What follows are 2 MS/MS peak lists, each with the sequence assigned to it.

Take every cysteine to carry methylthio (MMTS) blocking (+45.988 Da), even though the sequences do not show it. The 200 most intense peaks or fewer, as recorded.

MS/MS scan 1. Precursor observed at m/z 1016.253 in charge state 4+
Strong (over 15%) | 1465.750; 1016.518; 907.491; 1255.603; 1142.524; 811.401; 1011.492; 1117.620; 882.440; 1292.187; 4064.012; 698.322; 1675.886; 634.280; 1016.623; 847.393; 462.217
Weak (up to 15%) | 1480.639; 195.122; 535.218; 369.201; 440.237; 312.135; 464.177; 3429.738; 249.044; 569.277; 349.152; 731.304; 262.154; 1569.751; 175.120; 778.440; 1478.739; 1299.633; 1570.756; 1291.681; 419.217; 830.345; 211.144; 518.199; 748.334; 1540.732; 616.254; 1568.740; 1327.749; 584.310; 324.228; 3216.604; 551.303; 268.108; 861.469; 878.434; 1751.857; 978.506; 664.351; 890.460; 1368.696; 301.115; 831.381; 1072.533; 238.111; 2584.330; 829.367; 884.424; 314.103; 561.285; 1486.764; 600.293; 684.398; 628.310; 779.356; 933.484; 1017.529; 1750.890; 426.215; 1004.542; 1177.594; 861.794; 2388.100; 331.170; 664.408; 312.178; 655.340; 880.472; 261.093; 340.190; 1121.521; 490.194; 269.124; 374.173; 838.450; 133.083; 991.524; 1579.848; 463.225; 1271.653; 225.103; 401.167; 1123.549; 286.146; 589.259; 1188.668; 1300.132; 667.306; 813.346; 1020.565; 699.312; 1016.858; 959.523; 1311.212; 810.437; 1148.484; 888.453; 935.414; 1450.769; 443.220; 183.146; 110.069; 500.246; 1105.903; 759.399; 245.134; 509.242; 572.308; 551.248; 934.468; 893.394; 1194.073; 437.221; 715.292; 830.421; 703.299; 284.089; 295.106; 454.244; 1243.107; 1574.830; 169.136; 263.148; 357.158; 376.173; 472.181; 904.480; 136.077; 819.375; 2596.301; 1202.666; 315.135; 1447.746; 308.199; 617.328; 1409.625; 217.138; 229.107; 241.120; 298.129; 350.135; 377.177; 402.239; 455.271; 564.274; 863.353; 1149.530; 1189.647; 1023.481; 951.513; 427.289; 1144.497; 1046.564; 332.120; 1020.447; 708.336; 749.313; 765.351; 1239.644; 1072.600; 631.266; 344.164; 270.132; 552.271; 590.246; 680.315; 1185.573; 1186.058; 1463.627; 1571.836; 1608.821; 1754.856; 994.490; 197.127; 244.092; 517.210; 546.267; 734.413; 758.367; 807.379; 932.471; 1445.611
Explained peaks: 175.120 (y(1)); 312.178 (y(2)); 369.201 (y(3)); 440.237 (y(4)); 569.277 (y(5)); 698.322 (y(6)); 811.401 (y(7)); 882.440 (y(8)); 1011.492 (y(9)); 1142.524 (y(10)); 1255.603 (y(11)); 628.310 (y(11)++); 419.217 (y(11)+++); 1368.696 (y(12)); 1465.750 (y(13)); 1675.886 (y(15)); 838.450 (y(15)++); 1291.681 (y(23)++); 861.469 (y(23)+++); 349.152 (b(3)); 464.177 (b(4)); 535.218 (b(5)); 634.280 (b(6)); 748.334 (b(7)); 847.393 (b(8)); 1148.484 (b(11)); 1409.625 (b(14)); 1480.639 (b(15)); 1072.533 (b(21)++); 1194.073 (b(23)++); 680.315 (y(6)-H2O); 1447.746 (y(13)-H2O); 332.120 (b(3)-NH3); 517.210 (b(5)-H2O); 518.199 (b(5)-NH3); 731.304 (b(7)-NH3); 829.367 (b(8)-H2O); 1463.627 (b(15)-NH3); 1185.573 (b(23)-NH3++); 211.144 (internal PI); 217.138 (internal LM-CO); 244.092 (internal QD); 245.134 (internal LM); 261.093 (internal ME); 301.115 (internal GQD); 308.199 (internal PPI); 324.228 (internal LPI); 340.190 (internal EPL); 374.173 (internal LME); 401.167 (internal VGDE); 455.271 (internal PILM); 584.310 (internal PILME); 664.408 (internal PPIKDI); 110.069 (H immonium); 136.077 (Y immonium); 1292.187 (y(23)++ isotope)
Putative peptide: YGQDAVNVGDEGGFAPPIKDINEPLPILMEAIEEAGHR (confidence 99%)
Modifications: none
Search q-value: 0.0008
Protein match: phosphopyruvate hydratase (Tb10.70.4740, Q38BV6)
Taxon: Trypanosoma brucei
Observed mass: 4060.983 Da
Order taken from the database: Y1-Q3, G9-E11, G12-F14, P16-I21, N22-E23, P24-L25

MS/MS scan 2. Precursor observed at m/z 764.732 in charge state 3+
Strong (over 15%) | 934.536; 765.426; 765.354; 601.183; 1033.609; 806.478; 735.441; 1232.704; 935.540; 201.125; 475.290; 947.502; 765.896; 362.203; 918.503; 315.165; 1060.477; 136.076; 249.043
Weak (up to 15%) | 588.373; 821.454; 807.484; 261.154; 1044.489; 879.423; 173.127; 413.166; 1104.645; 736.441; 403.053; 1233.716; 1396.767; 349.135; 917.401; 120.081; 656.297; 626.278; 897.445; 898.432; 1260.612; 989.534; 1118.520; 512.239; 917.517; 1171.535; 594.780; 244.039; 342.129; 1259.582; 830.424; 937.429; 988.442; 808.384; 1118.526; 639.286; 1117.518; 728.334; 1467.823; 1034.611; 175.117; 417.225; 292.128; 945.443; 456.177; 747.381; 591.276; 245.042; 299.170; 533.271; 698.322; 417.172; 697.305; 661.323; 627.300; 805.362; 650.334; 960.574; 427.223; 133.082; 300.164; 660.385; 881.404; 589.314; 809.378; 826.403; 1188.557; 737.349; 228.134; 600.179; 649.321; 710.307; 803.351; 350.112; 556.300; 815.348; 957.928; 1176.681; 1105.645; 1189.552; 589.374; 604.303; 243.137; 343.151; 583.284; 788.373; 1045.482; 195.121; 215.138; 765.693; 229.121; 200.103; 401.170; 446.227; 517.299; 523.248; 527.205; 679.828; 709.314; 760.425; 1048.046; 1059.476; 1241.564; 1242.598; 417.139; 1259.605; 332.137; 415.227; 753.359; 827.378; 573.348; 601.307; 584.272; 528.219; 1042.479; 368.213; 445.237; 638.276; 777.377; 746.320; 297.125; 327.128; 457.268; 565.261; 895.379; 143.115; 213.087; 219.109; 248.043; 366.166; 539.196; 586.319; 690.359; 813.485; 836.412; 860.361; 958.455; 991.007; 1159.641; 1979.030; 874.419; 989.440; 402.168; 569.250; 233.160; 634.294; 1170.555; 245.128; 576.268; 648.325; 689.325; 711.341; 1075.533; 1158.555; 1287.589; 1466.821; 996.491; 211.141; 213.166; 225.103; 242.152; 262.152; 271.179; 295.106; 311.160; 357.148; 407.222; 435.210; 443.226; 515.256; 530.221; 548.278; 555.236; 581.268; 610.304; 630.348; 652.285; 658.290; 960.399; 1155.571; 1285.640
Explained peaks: 261.154 (y(3)); 362.203 (y(4)); 475.290 (y(5)); 588.373 (y(6)); 735.441 (y(7)); 806.478 (y(8)); 934.536 (y(9)); 1033.609 (y(10)); 517.299 (y(10)++); 1104.645 (y(11)); 1232.704 (y(13)); 1466.821 (y(15)); 989.534 (y(20)++); 201.125 (b(2)); 315.165 (b(3)); 656.297 (b(6)); 826.403 (b(8)); 897.445 (b(9)); 1060.477 (b(10)); 1117.518 (b(11)); 1188.557 (b(12)); 1259.582 (b(13)); 917.517 (y(9)-NH3); 638.276 (b(6)-H2O); 709.314 (b(7)-H2O); 710.307 (b(7)-NH3); 808.384 (b(8)-H2O); 879.423 (b(9)-H2O); 1042.479 (b(10)-H2O); 1170.555 (b(12)-H2O); 1171.535 (b(12)-NH3); 1241.564 (b(13)-H2O); 173.127 (a(2)); 200.103 (internal QA); 213.087 (internal PD); 215.138 (internal LT); 228.134 (internal IN); 242.152 (internal AVA); 292.128 (internal AYG); 299.170 (internal AVQ); 327.128 (internal NPD); 342.129 (internal PDE); 413.166 (internal PDEA); 456.177 (internal NPDE); 512.239 (internal PDEAV); 120.081 (F immonium); 136.076 (Y immonium); 589.374 (y(6) isotope); 736.441 (y(7) isotope); 807.484 (y(8) isotope); 935.540 (y(9) isotope); 1034.611 (y(10) isotope); 1105.645 (y(11) isotope); 1118.520 (b(11) isotope); 1118.526 (b(11) isotope); 1189.552 (b(12) isotope); 1233.716 (y(13) isotope)
Putative peptide: SINPDEAVAYGAAVQAFILTGGK (confidence 99%)
Modifications: none
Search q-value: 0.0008
Protein match: Heat shock protein 70 (Tb11.01.3110, Q383E5)
Taxon: Trypanosoma brucei
Observed mass: 2291.174 Da
Order taken from the database: S1-I2, P4-E6, A7-V8, G21-K23

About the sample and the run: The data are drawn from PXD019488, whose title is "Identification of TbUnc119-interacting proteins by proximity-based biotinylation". The material is from Trypanosoma brucei. Conditions of this sample: strain: procyclic form; material: cells; genotype: N-terminal BioID2 fusion of TbUnc119 (3HA-BioID2-TbUnc119), cumate-inducible; treatment: proximity biotinylation bait: TbUnc119; extract: streptavidin affinity-purified biotinylated proteins, on-bead trypsin digest. Digestion protease: trypsin. Data were collected on TripleTOF 5600.